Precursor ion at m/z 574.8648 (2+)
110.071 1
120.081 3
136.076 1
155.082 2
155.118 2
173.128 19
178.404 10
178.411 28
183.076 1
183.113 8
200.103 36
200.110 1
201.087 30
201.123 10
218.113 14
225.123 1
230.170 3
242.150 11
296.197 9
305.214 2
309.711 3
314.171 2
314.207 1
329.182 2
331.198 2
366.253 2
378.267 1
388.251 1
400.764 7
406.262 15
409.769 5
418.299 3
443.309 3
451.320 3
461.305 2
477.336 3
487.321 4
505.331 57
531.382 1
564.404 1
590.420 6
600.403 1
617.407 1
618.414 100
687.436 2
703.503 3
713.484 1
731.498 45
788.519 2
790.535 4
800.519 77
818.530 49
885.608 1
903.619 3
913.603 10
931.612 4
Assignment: [+304.2071]-TVLLSIQA
Match confidence: favoured
Alternative assignments: [+304.2071]-TVLLSLQA [outside chance]
Precursor neutral mass: 1147.715 Da
Peak annotations (first sequence):
y2 218.113
y3 331.198
b1 406.262
b2 505.331
b3 618.414
b4 731.498
b5 818.530
b6 931.612
y2-H2O 200.103
y2-NH3 201.087
y3-NH3 314.171
b2-H2O 487.321
b3-H2O 600.403
b4-H2O 713.484
b5-H2O 800.519
b6-H2O 913.603
a1 378.267
a2 477.336
a3 590.420
a4 703.503
a5 790.535
a6 903.619
int LS-CO 173.128
int LS-H2O 183.113
int LS 201.123
int IQ 242.150
int LLS-H2O 296.197
int LLS 314.207
int SIQ 329.182
whole tag 305.214

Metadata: Organism: Homo sapiens. Sample conditions: strain: HCT116; material: cell lysate; extract: soluble fraction after 48-58 °C heat gradient; multiplexed treatments: water control, O-acetyl-ADP-ribose, ADP-ribose, nicotinamide, NAD, AMP (1 mM each). Protein cleavage by trypsin. Instrument: Orbitrap Fusion Lumos, HCD.